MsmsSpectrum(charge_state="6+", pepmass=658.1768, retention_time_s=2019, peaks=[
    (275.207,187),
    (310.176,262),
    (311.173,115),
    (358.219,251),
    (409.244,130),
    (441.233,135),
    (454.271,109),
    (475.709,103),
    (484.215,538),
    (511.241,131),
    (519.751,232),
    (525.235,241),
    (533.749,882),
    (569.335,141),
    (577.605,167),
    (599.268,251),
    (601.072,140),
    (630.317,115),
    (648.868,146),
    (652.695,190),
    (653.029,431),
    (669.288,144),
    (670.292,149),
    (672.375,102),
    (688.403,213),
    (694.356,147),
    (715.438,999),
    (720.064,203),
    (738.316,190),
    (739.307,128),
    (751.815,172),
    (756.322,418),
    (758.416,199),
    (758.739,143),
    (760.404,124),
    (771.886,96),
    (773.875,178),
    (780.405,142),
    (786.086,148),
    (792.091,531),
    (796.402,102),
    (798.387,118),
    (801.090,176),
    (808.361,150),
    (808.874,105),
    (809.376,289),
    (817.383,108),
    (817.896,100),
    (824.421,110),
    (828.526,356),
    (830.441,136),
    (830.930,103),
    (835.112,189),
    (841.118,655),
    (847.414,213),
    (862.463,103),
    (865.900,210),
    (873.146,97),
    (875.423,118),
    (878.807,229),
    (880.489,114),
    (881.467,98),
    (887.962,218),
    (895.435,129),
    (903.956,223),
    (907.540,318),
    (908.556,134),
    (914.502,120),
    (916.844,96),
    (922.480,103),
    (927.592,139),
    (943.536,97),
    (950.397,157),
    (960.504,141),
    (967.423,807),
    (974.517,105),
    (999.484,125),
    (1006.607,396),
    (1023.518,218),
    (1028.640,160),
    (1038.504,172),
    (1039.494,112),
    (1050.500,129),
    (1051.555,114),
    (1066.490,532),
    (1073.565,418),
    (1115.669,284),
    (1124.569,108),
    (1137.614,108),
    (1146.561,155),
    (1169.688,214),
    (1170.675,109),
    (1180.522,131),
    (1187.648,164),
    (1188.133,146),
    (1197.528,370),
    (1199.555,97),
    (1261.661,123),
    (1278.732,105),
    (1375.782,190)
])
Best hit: NGDRPESPNVMIIFTDGGTHKSSKPYSTVLPTLEKK
Estimated probability: 99%
Mods: none; Theoretical neutral mass: 3943.0150 Da; Intensity explained: 49%; Cleavages seen: 18 of 35; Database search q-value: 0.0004; Measured neutral mass: 3943.017 Da
Marked peaks: 275.21 y2, 715.44 y6, 358.22 y6^2+, 828.53 y7, 927.59 y8, 1028.64 y9, 1115.67 y10, 1278.73 y11, 1375.78 y12, 688.40 y12^2+, 720.06 y20^3+, 758.42 y21^3+, 1187.65 y22^2+, 792.09 y22^3+, 841.12 y23^3+, 878.81 y24^3+, 669.29 b6, 756.32 b7, 967.42 b9, 484.22 b9^2+, 1066.49 b10, 533.75 b10^2+, 1197.53 b11, 599.27 b11^2+, 1039.49 b29^3+, 738.32 b7-H2O, 739.31 b7-NH3, 950.40 b9-NH3, 475.71 b9-NH3^2+, 525.24 b10-NH3^2+, 1180.52 b11-NH3, 311.17 int. PNV, 441.23 int. PTLE
Likely interfering peptide: ALRLPLQDVYK (2+, m/z 658.39): 310.18 y2, 409.24 y3, 862.46 y7, 907.54 b8, 1006.61 b9

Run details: Species sampled: Pocillopora acuta. Sample conditions: material: whole larvae (pool of 10); time: planula larva. Proteins were digested with trypsin. Fragmentation: HCD; instrument: Q Exactive HF.